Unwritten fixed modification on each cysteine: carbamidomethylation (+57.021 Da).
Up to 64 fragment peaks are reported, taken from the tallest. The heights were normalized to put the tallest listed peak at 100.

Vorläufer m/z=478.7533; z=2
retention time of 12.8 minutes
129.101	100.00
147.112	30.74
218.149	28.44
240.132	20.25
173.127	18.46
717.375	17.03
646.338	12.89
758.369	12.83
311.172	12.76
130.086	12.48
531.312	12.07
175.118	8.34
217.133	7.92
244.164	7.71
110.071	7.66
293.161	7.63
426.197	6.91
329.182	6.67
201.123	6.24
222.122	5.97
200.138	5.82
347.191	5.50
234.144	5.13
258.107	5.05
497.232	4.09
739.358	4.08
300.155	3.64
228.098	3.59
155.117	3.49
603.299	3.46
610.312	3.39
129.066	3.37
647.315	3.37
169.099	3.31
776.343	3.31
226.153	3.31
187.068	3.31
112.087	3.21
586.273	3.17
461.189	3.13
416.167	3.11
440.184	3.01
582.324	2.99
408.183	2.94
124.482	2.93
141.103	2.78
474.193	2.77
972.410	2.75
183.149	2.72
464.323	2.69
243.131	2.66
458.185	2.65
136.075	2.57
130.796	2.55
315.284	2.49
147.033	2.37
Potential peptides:
* [Glu->pyro-Glu]-EKADALEAK	75%
Measured neutral mass: 955.492 Da
Explained peaks:
y1-H2O: 129.101
y1-NH3: 130.086
y1: 147.112
y2-H2O: 200.138
y2-NH3: 201.123
y2: 218.149
b2-H2O: 222.122
b2: 240.132
int LE: 243.131
int ADA: 258.107
b3-H2O: 293.161
int DAL: 300.155
b3: 311.172
y3-H2O: 329.182
y3: 347.191
b4-H2O: 408.183
b4: 426.197
b5: 497.232
y5: 531.312
a6: 582.324
b6: 610.312
y6: 646.338
y7: 717.375
b7: 739.358

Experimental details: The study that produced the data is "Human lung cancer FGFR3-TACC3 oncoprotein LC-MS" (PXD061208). Sample from Homo sapiens. Conditions of this sample: strain: A549; material: cell lysate immunoprecipitate; extract: anti-FLAG immunoprecipitation. The sample was digested using trypsin. Spectra were recorded on Orbitrap Exploris 480 using HCD fragmentation.